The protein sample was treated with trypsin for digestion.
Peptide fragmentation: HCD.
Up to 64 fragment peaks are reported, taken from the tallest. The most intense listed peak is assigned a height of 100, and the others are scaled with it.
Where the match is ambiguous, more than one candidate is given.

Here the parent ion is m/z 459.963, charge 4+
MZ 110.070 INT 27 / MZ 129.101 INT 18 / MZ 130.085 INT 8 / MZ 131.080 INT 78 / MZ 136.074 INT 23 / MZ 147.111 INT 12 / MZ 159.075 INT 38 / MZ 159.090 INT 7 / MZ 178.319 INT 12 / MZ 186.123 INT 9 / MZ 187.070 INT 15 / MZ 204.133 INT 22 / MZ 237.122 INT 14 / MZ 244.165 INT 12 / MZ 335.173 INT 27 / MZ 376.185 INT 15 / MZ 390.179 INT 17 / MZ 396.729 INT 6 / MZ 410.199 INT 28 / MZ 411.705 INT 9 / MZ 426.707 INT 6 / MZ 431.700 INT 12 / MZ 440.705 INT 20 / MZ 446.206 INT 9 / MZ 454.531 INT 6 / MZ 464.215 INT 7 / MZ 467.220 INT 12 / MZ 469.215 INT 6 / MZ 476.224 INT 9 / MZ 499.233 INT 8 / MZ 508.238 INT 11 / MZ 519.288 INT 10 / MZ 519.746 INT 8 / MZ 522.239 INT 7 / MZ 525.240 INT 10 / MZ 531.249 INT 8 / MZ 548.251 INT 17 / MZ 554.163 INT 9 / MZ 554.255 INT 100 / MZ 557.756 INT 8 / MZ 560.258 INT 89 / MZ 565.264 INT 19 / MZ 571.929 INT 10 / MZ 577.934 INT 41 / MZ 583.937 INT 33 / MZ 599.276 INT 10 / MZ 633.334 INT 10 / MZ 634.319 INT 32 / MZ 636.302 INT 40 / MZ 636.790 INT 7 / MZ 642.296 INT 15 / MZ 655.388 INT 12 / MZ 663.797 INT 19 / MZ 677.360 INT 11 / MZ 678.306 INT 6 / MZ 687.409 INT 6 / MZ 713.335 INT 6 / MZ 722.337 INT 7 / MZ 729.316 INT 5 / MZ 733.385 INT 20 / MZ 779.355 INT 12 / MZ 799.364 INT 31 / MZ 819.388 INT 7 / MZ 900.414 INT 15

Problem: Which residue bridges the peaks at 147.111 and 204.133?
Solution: The gap amounts to 57.022; the matching residue is glycine (G) at residue mass 57.021.

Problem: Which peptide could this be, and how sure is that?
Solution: SASWRPDHTYATEMGK
Reliability: 0.99

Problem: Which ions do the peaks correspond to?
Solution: 147.111 y1; 204.133 y2; 335.173 y3; 464.215 y4; 565.264 y5; 636.302 y6; 799.364 y7; 900.414 y8; 531.249 y13^3; 560.258 y14^3; 583.937 y15^3; 159.075 b2; 469.215 b8^2; 519.746 b9^2; 636.790 b11^2; 129.101 y1-H2O; 130.085 y1-NH3; 186.123 y2-H2O; 446.206 y4-H2O; 678.306 b12-H2O^2; 131.080 a2; 110.070 imm(H); 136.074 imm(Y); 159.090 imm(W)

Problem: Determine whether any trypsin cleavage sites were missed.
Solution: Missed sites: 0.

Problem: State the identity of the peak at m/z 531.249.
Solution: m/z 531.249 = y13^3; the last 13 residues (WRPDHTYATEMGK), charge 3+.

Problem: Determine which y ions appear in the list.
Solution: y1, y2, y3, y4, y5, y6, y7, y8, y13, y14 and y15.

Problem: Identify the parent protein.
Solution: RHTO0S06e01860g1_1 (RHTO0S_06e01860g, A0A061B1D8, Rhodotorula toruloides), residues 512 to 527 (shared; other genes: 1).